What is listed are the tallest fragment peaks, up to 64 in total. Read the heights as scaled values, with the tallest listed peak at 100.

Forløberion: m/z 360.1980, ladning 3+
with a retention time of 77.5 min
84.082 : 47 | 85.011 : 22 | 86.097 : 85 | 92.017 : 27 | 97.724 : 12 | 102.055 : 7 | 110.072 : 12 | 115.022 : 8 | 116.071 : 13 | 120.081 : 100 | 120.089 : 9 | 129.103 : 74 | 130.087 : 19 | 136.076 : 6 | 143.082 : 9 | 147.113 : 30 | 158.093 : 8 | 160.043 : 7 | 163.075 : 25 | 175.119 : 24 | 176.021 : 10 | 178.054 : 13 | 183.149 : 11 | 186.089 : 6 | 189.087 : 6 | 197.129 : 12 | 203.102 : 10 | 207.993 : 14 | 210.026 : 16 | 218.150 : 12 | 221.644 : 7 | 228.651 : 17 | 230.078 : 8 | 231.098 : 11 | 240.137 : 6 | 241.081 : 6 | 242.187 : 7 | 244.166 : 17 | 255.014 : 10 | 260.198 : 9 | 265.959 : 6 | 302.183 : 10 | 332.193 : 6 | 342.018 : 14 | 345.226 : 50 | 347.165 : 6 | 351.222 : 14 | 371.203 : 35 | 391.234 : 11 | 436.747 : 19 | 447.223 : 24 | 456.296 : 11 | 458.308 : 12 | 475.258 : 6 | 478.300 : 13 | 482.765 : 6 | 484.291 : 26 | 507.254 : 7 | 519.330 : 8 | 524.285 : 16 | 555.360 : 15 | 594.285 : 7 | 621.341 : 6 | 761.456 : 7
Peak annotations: 120.081 = Imm-F, 86.097 = Imm-L/I, 129.103 = y1-H2O+, 84.082 = Imm-K-NH3, 147.113 = y1+, 130.087 = y1-NH3+, 436.747 = y7-H2O++, 244.166 = y2+, 391.234 = y3+, 519.330 = y4+, 102.055 = Imm-E, 761.456 = y6+, 189.087 = b2+
Peptide matches:
1. STEEIKFPK (prob. 0.99)
PTMs: none
Residues whose order the peaks leave open: S1-T2, E4-I5

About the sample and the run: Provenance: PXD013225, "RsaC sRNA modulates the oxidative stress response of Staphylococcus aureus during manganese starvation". organism=Staphylococcus aureus. Sample conditions: material: cytoplasmic proteins; method: label-free nanoLC-MS/MS. Proteolysis was carried out with trypsin.